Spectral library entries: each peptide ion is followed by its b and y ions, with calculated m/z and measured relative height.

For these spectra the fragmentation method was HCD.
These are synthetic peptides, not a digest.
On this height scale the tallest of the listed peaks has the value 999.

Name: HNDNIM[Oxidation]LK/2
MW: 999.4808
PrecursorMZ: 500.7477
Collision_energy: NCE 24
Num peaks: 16
147.113 300 y1
252.109 569 b2
260.197 250 y2
297.635 30 b5²⁺
367.136 150 b3
371.153 270 b6²⁺
407.232 150 y3
432.218 20 y7²⁺
481.179 70 b4
520.316 50 y4
594.263 280 b5
634.359 150 y5
741.298 300 b6
749.386 440 y6
854.383 210 b7
863.429 999 y7

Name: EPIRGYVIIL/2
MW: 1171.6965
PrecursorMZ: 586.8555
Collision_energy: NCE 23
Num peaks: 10
132.102 100 y1
245.186 500 y2
358.270 30 y3
408.224 50 b7²⁺
464.766 400 b8²⁺
521.308 290 b9²⁺
716.373 20 b6
815.441 210 b7
928.525 999 b8
1041.609 160 b9

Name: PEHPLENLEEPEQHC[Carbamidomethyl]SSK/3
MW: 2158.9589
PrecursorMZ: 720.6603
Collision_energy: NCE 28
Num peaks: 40
147.113 47 y1
227.103 156 b2
234.145 31 y2
309.637 16 y5²⁺
321.177 62 y3
352.174 16 b6²⁺
364.162 437 b3
373.666 16 y6²⁺
409.196 203 b7²⁺
465.738 140 b8²⁺
481.208 140 y4
486.714 999 y8²⁺
530.259 234 b9²⁺
551.235 109 y9²⁺
574.298 78 b5
594.780 187 b10²⁺
615.756 31 y10²⁺
618.266 172 y5
672.298 31 y11²⁺
703.341 140 b6
707.828 16 b12²⁺
729.320 78 y12²⁺
746.325 109 y6
771.857 16 b13²⁺
793.841 47 y13²⁺
817.384 250 b7
840.387 47 b14²⁺
850.383 47 y14²⁺
875.368 94 y7
898.910 905 y15²⁺
920.402 31 b15²⁺
930.468 172 b8
967.439 172 y16²⁺
972.420 874 y8
1031.960 31 y17²⁺
1059.510 219 b9
1101.463 203 y9
1188.553 265 b10
1230.505 125 y10
1414.649 16 b12